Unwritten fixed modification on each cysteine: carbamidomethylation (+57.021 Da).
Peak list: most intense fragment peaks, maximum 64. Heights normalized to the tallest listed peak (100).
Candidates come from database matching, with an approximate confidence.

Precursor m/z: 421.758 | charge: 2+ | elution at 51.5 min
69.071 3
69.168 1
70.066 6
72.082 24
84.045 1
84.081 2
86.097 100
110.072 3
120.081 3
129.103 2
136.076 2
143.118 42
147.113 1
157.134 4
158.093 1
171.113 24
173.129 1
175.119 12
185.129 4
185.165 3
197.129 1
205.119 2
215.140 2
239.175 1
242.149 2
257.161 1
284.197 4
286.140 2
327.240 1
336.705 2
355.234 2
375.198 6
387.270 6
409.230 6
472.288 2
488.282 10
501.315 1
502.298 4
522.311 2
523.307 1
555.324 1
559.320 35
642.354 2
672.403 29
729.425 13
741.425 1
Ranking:
1. IGLAIAER 99%
Molecular formula: C37H67N11O11
Calculated mass: 841.5022 Da
Cleavages seen: 6 of 7
Neutral mass: 841.501 Da
Labelled peaks: 175.12 (y1 +R), 375.20 (y3 +AE), 488.28 (y4 +I), 559.32 (y5 +A), 672.40 (y6 +L), 336.71 (y6²⁺), 729.43 (y7 +G), 171.11 (b2 +IG), 284.20 (b3 +L), 355.23 (b4 +A), 158.09 (y1-NH3), 143.12 (a2), 327.24 (a4), 157.13 (int LA-CO), 185.13 (int LA), 242.15 (int GLA), 84.05 (imm(E-H2O)), 86.10 (imm(L/I))
Looks chimeric with: RLGIDSVIPHR (3+, m/z 421.58): 409.23 (y3), 522.31 (y4), 555.32 (b5), 642.35 (b6), 741.43 (b7)

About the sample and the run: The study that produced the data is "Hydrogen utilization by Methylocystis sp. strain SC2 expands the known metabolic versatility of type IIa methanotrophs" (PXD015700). The sample was prepared from Methylocystis hydrogenophila. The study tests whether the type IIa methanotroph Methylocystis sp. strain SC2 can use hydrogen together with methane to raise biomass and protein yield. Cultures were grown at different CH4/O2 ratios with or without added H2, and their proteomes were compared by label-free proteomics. Recorded for this sample: strain: SC2; material: cells. Protease used: trypsin. Data acquired on Q Exactive.